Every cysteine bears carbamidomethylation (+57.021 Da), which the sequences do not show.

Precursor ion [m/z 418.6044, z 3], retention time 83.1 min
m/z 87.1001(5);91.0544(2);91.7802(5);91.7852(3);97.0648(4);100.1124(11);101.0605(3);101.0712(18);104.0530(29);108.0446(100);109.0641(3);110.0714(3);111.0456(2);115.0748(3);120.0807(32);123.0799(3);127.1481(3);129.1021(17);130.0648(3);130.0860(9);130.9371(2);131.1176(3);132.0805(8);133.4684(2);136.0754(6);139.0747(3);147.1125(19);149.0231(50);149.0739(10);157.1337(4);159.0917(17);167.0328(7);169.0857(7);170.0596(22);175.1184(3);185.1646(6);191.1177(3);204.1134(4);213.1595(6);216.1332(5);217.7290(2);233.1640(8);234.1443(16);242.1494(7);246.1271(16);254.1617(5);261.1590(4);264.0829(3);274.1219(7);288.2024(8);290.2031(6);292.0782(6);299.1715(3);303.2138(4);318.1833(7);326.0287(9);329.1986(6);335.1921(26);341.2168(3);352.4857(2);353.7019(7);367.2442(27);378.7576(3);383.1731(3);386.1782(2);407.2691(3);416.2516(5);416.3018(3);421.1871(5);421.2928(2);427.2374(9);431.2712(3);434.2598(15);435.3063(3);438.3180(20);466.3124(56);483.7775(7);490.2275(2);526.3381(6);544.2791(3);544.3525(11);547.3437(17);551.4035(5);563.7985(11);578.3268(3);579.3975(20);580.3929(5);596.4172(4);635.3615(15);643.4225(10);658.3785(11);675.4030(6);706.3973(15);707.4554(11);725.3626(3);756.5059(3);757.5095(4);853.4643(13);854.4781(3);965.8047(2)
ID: RPLVLQLVTSK (near certain)
Precursor mass error: +3.7 ppm
Explained intensity: 36%
Bond coverage: 9 of 10
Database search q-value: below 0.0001
From protein: Dynamin-3 (Dnm3, Q8BZ98)
Species: Mus musculus
Neutral mass: 1252.791 Da
Order not shown by the fragments: R1-P2
Assignments: Q immonium at 101.0712, y2-NH3(2+) at 109.0641, y1-H2O at 129.1021, y1-NH3 at 130.0860, y1 at 147.1125, y3-H2O(2+) at 159.0917, b3-H2O(2+) at 175.1184, y2-H2O at 216.1332, y2 at 234.1443, b2 at 254.1617, b5(2+) at 290.2031, y6-H2O(2+) at 329.1986, y3 at 335.1921, internal VLQ at 341.2168, b3 at 367.2442, y4-H2O at 416.2516, y4 at 434.2598, a4 at 438.3180, b4 at 466.3124, y5 at 547.3437, a5 at 551.4035, b5 at 579.3975, y6-NH3 at 658.3785, y6 at 675.4030, b6 at 707.4554

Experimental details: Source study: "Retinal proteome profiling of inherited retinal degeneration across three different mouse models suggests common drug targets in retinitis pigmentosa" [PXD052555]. Material from Mus musculus was analysed. The sample: material: retina; genotype: wild type; health: healthy; time: postnatal day 38; setting: dark rearing to postnatal day 28, then cyclic light rearing for 9 days; sex: female. Digestion enzyme: trypsin. The fragmentation method was HCD, and the measurements were made on Q Exactive.